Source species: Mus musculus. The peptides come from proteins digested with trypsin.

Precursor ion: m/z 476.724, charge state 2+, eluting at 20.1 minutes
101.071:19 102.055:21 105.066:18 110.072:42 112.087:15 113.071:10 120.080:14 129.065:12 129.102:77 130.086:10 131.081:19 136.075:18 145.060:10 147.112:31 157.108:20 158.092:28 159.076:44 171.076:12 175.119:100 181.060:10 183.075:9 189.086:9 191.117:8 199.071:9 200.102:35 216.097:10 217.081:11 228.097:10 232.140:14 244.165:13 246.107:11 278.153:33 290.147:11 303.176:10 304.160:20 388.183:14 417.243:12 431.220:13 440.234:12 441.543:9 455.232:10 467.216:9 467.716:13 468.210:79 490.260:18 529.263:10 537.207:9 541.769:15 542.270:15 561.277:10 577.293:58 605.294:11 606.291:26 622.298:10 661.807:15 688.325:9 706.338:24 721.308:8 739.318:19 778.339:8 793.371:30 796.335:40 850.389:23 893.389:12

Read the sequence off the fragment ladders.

Precursor: m/z 476.724; charge: 2+; neutral mass: 951.433 Da.

We read the y series from the C-terminus, starting from water plus a proton (19.018):
y1 175.119: +156.101 = R
y2 232.140: +57.021 = G
y(n) 739.318: +507.178 = an unread stretch
y(n) 796.335: +57.017 = G
From the last y ion to the whole peptide (MH+): 156.11 = R

b series from the N-terminal end, starting value H+ (1.007):
b(n) 561.277: +560.270 = an unread stretch
b(n) 721.308: +160.031 = C(+57.02)
From the final b ion to the whole peptide (MH+ minus water): 213.12 = tentatively G + R, or N + V, order unknown

Across the two ladders, b 561.277 to the complement of y 739.318: 347.15 = an unread stretch

Partial sequence: RG{347.15}C[Carbamidomethyl]GR.

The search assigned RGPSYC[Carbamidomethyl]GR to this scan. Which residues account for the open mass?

347.15 Da is PSY, whose residues add up to 347.148.
The whole peptide comes to 951.434 Da, against 951.433 measured.

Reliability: good
Peaks accounted for:
- y1, 175.12
- y2, 232.14
- y6, 739.32
- y7, 796.34
- b5, 561.28
- b6, 721.31
- y1-H2O, 157.11
- y1-NH3, 158.09
- precursor-H2O++, 467.72
- precursor-NH3++, 468.21
- Imm-R-NH3, 112.09
- Imm-Y, 136.08
Apparently also in the isolation window: TGSESSIDR (2+, m/z 476.22): b2 159.08, b3 246.11, y2 290.15, y4 490.26, y5 577.29, y6 706.34, y7 793.37, y8 850.39